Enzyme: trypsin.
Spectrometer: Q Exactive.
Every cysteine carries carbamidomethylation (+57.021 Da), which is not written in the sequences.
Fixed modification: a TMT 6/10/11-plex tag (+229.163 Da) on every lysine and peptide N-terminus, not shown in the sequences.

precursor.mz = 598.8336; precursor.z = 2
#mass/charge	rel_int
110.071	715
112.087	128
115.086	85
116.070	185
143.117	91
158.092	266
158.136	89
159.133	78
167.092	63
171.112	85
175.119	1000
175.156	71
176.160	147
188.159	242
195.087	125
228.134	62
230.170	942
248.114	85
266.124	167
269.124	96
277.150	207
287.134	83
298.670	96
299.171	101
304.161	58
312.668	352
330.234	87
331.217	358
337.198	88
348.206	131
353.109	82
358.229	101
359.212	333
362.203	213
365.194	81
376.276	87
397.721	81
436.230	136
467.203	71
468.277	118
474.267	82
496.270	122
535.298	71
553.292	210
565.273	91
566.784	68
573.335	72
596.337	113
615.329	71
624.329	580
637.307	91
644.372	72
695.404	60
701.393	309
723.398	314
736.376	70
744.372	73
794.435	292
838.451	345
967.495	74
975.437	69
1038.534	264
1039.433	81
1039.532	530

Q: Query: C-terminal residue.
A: Arginine (R)

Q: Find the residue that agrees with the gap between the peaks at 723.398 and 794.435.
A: The spacing comes out at 71.037. That corresponds to alanine (A), residue mass 71.037.

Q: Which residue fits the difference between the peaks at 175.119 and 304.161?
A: A difference of 129.042 is observed; it matches glutamate (E), residue mass 129.043.

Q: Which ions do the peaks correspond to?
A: y1 +R = 175.119, y2 +E = 304.161, y4 +AV = 474.267, y5 +V = 573.335, y6 +A = 644.372, y7 +G = 701.393, y8 +H = 838.451, b1 +E = 359.212, b2 +H = 496.270, b3 +G = 553.292, b4 +A = 624.329, b4 2+ = 312.668, b5 +V = 723.398, b5 2+ = 362.203, b6 +A = 794.435, b6 2+ = 397.721, y1-NH3 = 158.092, y2-NH3 = 287.134, a1 = 331.217, a2 = 468.277, a4 = 596.337, a5 = 695.404, int AV-CO = 143.117, int HG-CO = 167.092, int AV = 171.112, int HG = 195.087, int GAV = 228.134, int HGA = 266.124, int GAVA = 299.171, int HGAV = 365.194, imm(H) = 110.071, imm(R-NH3) = 112.087, intact tag = 230.170

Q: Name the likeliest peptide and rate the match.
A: EHGAVAVER
Confidence: 99%